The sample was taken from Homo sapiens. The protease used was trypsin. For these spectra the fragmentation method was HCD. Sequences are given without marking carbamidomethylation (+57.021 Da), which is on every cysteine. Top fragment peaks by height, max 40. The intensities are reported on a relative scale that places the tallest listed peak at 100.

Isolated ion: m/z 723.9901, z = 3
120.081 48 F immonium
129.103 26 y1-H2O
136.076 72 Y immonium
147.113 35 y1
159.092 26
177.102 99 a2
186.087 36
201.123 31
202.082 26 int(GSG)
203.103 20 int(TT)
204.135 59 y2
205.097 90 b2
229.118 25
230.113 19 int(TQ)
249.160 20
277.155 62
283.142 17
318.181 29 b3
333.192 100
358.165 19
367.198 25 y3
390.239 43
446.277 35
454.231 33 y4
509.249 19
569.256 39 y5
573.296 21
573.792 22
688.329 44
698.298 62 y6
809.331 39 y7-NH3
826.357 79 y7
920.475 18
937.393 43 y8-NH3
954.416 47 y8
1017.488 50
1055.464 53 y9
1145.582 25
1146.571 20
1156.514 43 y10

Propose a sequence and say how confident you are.
GFLGSGYSSSATTQQEN[+0.9840]SYGK
Conf.: 99%

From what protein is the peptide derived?
Synemin (SYNM, O15061), residues 397 to 417.

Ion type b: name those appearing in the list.
b2 and b3.

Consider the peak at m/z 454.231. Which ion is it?
The peak at m/z 454.231 is y4: the last 4 residues (SYGK), charge 1+.

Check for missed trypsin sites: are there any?
None.